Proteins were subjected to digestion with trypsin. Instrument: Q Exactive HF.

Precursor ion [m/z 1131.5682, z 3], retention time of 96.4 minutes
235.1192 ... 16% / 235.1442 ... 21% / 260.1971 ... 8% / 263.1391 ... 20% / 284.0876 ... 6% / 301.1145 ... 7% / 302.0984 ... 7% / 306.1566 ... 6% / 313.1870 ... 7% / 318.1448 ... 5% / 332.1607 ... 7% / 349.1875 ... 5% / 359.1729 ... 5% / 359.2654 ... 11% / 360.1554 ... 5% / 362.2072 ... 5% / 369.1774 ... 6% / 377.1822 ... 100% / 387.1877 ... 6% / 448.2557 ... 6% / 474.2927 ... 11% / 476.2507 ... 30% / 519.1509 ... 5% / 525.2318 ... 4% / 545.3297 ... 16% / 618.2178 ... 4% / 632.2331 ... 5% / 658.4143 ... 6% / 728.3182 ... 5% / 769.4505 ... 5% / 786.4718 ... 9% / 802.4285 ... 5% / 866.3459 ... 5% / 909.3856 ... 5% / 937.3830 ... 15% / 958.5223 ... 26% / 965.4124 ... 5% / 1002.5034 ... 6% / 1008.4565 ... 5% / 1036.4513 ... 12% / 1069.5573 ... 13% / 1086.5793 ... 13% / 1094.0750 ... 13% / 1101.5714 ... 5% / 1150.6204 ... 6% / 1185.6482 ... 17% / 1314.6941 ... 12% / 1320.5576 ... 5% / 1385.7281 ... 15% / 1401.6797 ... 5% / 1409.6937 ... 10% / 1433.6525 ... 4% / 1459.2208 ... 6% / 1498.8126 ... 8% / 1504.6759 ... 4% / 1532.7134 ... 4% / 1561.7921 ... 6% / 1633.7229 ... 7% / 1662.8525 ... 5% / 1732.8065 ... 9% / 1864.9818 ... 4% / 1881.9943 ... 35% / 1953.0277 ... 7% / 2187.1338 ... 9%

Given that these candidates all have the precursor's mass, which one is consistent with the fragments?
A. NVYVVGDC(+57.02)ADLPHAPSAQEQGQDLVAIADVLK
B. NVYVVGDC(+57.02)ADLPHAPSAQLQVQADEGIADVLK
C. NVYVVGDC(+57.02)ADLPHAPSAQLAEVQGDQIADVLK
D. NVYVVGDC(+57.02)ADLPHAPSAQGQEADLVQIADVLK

C.

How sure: 0.99
Ion assignments: internal-PH (235.1192), internal-VY-CO (235.1442), y2 (260.1971), internal-VY (263.1391), internal-QGD (301.1145), internal-PHA (306.1566), internal-AQL (313.1870), a3 (349.1875), b3-H2O (359.1729), y3 (359.2654), b3-NH3 (360.1554), internal-VYV (362.2072), b3 (377.1822), a4 (448.2557), y4 (474.2927), b4 (476.2507), y5 (545.3297), y6 (658.4143), y7-NH3 (769.4505), y7 (786.4718), y9 (958.5223), y10-NH3 (1069.5573), y10 (1086.5793), y21++ (1094.0750), y22++ (1150.6204), y11 (1185.6482), y12 (1314.6941), y13 (1385.7281), y27++ (1409.6937), y28++ (1459.2208), y14 (1498.8126), y18-NH3 (1864.9818), y18 (1881.9943), y19 (1953.0277), y21 (2187.1338)